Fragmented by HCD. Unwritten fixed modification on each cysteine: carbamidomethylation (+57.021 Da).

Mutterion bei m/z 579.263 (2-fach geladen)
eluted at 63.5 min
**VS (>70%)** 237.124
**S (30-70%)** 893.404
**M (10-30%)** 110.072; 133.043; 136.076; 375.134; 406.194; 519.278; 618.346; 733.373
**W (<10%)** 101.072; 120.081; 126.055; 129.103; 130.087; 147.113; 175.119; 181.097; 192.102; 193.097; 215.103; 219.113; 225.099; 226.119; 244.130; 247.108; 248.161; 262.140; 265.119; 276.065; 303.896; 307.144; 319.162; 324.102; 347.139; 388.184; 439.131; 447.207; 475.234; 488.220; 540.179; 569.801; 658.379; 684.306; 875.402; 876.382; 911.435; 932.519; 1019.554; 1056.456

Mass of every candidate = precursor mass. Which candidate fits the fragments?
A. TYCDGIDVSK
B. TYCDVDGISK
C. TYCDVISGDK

C. Ion types: b and y; matched: 8 for A, 9 for B and 11 for C.

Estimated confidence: very high
Peak labels:
129.10 → y1-H2O
130.09 → y1-NH3
133.04 → imm(C(cam))
136.08 → imm(Y)
147.11 → y1
215.10 → DV internal
237.12 → a2
244.13 → y2-H2O
247.11 → b2-H2O
262.14 → y2
265.12 → b2
276.07 → CD internal
319.16 → y3
324.10 → YC internal
375.13 → CDV internal
388.18 → y4-H2O
406.19 → y4
439.13 → YCD internal
447.21 → y8^2
488.22 → CDVI internal
519.28 → y5
540.18 → b4
618.35 → y6
733.37 → y7
875.40 → y8-H2O
876.38 → y8-NH3
893.40 → y8